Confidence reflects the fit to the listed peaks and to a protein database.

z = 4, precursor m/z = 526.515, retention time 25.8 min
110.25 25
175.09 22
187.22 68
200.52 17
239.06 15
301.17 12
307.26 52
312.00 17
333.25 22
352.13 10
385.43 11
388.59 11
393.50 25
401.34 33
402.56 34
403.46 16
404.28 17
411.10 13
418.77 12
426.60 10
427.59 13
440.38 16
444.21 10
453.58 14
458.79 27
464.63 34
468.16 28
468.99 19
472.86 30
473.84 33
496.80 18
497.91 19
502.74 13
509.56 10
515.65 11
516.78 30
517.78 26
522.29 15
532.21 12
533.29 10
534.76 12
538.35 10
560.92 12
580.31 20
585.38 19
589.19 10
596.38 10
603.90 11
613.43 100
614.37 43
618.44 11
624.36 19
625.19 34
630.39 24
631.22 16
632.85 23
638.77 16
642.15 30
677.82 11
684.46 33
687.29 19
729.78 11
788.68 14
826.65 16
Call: TIHTYHTEGAGGGHAPDIIR - confident
PTMs: none
Chemical formula: C91H139N29O29
Calculated monoisotopic mass: 2102.0293 Da
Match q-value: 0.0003
Protein match: Urease subunit alpha (ureC, A0A1S1P8W5)
Location: 272-291
Measured neutral mass: 2102.031 Da
Annotated peaks:
110.25 25 <imm(H)>
175.09 22 <y1>
187.22 68 <a2>
200.52 17 <none>
239.06 15 <none>
301.17 12 <none>
307.26 52 <y5++>
312.00 17 <none>
333.25 22 <none>
352.13 10 <none>
385.43 11 <none>
388.59 11 <none>
393.50 25 <none>
401.34 33 <y3>
402.56 34 <none>
403.46 16 <none>
404.28 17 <none>
411.10 13 <none>
418.77 12 <none>
426.60 10 <none>
427.59 13 <none>
440.38 16 <none>
444.21 10 <none>
453.58 14 <none>
458.79 27 <none>
464.63 34 <none>
468.16 28 <none>
468.99 19 <none>
472.86 30 <none>
473.84 33 <none>
496.80 18 <y10++ or y15+++>
497.91 19 <none>
502.74 13 <none>
509.56 10 <none>
515.65 11 <none>
516.78 30 <none>
517.78 26 <none>
522.29 15 <none>
532.21 12 <none>
533.29 10 <none>
534.76 12 <none>
538.35 10 <none>
560.92 12 <y12++>
580.31 20 <none>
585.38 19 <none>
589.19 10 <none>
596.38 10 <y5-NH3>
603.90 11 <none>
613.43 100 <y5>
614.37 43 <y5 isotope>
618.44 11 <none>
624.36 19 <none>
625.19 34 <y13++>
630.39 24 <none>
631.22 16 <none>
632.85 23 <none>
638.77 16 <none>
642.15 30 <none>
677.82 11 <none>
684.46 33 <y6>
687.29 19 <none>
729.78 11 <none>
788.68 14 <none>
826.65 16 <none>

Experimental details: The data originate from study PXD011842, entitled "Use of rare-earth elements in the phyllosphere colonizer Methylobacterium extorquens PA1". Organism of origin: Methylorubrum extorquens PA1. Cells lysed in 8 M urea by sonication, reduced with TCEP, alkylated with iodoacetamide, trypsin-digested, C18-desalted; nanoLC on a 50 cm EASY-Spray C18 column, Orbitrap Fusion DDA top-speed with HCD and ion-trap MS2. Experimental condition: strain: PA1; material: bacterial cells. Proteolysis was carried out with trypsin. Instrument: Orbitrap Fusion, HCD. Fragment masses are of low resolution, good to about 0.5 m/z.